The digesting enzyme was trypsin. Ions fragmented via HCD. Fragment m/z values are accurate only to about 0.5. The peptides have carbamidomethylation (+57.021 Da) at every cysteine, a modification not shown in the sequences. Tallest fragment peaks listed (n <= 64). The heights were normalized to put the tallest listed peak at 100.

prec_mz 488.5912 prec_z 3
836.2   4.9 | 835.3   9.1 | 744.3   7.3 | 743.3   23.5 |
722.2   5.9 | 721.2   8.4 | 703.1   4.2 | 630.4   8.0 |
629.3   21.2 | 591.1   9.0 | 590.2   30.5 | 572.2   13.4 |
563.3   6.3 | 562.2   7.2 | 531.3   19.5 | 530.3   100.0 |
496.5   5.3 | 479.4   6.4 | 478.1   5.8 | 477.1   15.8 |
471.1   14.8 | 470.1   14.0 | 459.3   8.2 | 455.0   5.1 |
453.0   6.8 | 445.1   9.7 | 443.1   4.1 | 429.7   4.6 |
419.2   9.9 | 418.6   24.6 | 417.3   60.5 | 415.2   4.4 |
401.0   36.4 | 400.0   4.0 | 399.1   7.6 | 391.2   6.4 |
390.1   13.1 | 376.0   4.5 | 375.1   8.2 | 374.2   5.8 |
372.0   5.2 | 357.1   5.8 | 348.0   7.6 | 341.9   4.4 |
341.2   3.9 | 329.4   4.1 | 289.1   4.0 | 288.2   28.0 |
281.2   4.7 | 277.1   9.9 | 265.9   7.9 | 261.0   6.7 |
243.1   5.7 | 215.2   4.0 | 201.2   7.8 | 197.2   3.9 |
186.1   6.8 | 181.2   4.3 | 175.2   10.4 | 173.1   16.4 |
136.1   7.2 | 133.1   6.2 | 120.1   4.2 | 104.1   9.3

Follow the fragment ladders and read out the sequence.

A precursor at m/z 488.5912 with charge 3+ means a neutral mass of 1462.752 Da.

Series: y; read from: C-terminus; start: water plus a proton (19.018):
y1 175.2: +156.2 = R
y2 288.2: +113.0 = L/I
y3 417.3: +129.1 = E
y4 530.3: +113.0 = L/I
y5 629.3: +99.0 = V
y6 743.3: +114.0 = N
Last y ion to whole peptide (MH+): 720.5 = an unassigned stretch

In the b series, reading runs from the N-terminus and begins at a proton (1.007):
b2 201.2: +200.2 = possibly A + E, or L/I + S, or T + V (order not shown)
b3 348.0: +146.8 = tentatively F, or M(+15.99)
b4 477.1: +129.1 = E
b5 590.2: +113.1 = L/I
b6 721.2: +131.0 = M
b7 835.3: +114.1 = N

Partial sequence: <gap 200.2><gap 146.8>ELMNVLELR. Read L as L or I.

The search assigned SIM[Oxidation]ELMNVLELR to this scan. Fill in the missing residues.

200.2: SI, 200.116 by calculation
146.8: M[Oxidation], 147.035 by calculation
Total: 1462.752 Da calculated, 1462.752 Da from the precursor.

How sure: 99%
Marked peaks:
* 104.1 = immonium M
* 173.1 = a2
* 175.2 = y1
* 201.2 = b2
* 288.2 = y2
* 348.0 = b3
* 417.3 = y3
* 418.6 = b7++
* 477.1 = b4
* 478.1 = b4 13C
* 530.3 = y4
* 531.3 = y4 13C
* 572.2 = b5-H2O
* 590.2 = b5
* 591.1 = b5 13C
* 629.3 = y5
* 630.4 = y5 13C
* 721.2 = b6
* 743.3 = y6
* 744.3 = y6 13C
* 835.3 = b7
* 836.2 = b7 13C